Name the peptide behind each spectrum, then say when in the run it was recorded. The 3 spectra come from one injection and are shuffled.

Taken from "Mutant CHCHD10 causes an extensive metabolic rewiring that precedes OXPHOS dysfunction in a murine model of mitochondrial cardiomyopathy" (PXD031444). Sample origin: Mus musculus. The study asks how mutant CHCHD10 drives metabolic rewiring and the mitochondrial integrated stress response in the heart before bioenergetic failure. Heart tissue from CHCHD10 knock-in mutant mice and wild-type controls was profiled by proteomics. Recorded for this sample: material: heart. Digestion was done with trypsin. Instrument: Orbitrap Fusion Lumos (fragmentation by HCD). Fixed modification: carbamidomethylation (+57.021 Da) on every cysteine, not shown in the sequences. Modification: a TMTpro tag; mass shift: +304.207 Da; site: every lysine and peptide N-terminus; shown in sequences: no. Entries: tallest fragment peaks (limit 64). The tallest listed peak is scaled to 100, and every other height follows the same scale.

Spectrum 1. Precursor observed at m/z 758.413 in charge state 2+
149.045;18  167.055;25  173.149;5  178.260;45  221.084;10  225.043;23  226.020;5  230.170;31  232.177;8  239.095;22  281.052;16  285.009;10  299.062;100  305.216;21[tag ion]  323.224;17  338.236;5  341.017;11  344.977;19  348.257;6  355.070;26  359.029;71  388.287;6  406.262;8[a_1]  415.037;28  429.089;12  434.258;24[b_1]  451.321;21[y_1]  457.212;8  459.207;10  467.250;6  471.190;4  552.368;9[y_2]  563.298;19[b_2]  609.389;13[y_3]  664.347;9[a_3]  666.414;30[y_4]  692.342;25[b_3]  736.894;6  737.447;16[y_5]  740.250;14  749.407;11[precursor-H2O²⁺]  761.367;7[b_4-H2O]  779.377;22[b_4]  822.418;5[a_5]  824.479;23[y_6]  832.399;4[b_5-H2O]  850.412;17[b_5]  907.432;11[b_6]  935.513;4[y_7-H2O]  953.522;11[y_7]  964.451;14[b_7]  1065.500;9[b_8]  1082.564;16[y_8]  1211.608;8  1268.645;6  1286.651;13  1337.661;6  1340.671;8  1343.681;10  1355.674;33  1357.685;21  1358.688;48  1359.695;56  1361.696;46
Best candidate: EEESAGGTK [high]
Recorded at 15.4 min

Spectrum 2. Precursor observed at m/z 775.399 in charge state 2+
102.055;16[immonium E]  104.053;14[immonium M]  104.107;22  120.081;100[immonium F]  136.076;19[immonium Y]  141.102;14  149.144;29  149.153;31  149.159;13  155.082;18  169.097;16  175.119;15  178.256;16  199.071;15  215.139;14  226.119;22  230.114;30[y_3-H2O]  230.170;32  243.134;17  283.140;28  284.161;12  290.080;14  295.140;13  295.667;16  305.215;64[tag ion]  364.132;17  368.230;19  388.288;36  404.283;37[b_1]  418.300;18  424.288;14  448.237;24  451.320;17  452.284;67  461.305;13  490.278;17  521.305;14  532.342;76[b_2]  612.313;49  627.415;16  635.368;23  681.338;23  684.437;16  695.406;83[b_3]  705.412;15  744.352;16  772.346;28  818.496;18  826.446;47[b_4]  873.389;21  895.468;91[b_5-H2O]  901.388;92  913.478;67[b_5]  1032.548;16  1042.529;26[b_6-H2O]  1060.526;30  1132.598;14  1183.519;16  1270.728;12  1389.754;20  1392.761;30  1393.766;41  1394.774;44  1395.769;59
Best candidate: VQYMSFLEGTA [high]
Recorded at 94.2 min

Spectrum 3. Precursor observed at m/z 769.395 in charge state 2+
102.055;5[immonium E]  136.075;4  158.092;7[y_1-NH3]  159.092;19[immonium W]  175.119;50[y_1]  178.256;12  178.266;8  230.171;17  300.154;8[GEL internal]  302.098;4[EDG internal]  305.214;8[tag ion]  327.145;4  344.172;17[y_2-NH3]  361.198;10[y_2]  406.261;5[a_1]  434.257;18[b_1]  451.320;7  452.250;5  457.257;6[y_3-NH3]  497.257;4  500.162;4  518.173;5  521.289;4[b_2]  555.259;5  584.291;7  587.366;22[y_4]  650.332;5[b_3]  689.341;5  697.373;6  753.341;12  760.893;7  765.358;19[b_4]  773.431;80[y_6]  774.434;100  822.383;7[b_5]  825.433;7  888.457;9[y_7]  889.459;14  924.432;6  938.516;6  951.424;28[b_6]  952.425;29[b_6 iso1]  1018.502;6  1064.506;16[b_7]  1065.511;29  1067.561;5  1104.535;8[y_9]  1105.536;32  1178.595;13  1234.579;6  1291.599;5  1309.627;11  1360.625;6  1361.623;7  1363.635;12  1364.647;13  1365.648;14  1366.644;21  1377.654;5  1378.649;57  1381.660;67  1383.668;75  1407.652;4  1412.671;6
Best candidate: ESEDGELLWR [high]
Recorded at 55.3 min